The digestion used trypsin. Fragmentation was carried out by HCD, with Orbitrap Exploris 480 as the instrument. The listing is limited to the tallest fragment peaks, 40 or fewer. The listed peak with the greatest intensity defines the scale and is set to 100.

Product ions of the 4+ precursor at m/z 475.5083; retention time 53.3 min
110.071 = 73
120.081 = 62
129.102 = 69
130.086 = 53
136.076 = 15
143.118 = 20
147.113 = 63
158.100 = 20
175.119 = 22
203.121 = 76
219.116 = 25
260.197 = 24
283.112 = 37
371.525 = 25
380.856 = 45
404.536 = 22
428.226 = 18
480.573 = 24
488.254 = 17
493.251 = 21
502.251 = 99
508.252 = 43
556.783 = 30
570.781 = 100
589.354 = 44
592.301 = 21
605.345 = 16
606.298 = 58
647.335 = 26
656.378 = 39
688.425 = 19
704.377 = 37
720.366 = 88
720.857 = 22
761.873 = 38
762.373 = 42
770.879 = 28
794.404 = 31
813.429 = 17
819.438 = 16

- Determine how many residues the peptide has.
  A total of 16 residues.

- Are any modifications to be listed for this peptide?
  No modifications to list.

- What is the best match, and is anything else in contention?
  RYSPDRVEHAVETVIK
Confidence in the match: firm, 99%

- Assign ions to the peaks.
  y1 147.11; y2 260.20; y5 589.35; y6 688.43; b8++ 502.25; b9++ 570.78; b9+++ 380.86; b10++ 606.30; b10+++ 404.54; b12+++ 480.57; b13++ 770.88; y1-H2O 129.10; y1-NH3 130.09; b8-H2O++ 493.25; b13-H2O++ 761.87; imm. H 110.07; imm. Y 136.08; b13-H2O++ 13C 762.37